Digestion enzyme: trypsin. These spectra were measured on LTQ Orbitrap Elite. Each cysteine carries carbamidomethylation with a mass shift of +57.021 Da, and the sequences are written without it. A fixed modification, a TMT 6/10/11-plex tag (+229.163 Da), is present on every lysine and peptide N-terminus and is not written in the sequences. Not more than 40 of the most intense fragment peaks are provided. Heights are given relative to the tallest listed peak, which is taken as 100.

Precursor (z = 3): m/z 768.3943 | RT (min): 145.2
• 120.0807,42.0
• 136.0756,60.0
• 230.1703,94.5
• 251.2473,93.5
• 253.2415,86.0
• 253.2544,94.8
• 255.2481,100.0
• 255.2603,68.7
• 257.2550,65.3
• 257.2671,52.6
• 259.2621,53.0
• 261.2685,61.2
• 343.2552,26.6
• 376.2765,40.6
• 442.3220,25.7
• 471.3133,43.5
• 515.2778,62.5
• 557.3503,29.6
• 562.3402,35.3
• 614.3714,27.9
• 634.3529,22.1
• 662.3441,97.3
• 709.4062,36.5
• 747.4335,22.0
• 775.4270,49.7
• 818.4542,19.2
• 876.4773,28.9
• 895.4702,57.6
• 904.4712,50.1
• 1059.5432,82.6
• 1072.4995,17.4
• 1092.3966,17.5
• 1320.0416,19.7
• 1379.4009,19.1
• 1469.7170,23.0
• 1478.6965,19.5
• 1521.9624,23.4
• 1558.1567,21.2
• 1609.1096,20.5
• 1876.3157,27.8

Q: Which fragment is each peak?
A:
| m/z | ion |
|---|---|
| 376.2765 | y1+ |
| 562.3402 | y3+ |
| 709.4062 | y4+ |
| 895.4702 | y6+ |
| 515.2778 | b3+ |
| 662.3441 | b4+ |
| 775.4270 | b5+ |
| 904.4712 | b6+ |
| 634.3529 | a4+ |
| 747.4335 | a5+ |
| 876.4773 | a6+ |
| 120.0807 | F immonium |
| 136.0756 | Y immonium |
| 230.1703 | whole tag |

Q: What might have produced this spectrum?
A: GNNFLEYNNIGEFGEK
Match probability: 99%
Other possibilities: nothing close

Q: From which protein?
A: EF-hand domain-containing protein (MGAL_10B025752, A0A8B6DQY3), residues 125 to 140.

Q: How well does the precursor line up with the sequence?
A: m/z (calc) = 768.3951; error = -1.1 ppm.

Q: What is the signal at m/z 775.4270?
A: The peak at m/z 775.4270 is the ion b5+, which here means the first 5 residues (GNNFL), charge 1+.

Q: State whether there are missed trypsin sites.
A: No.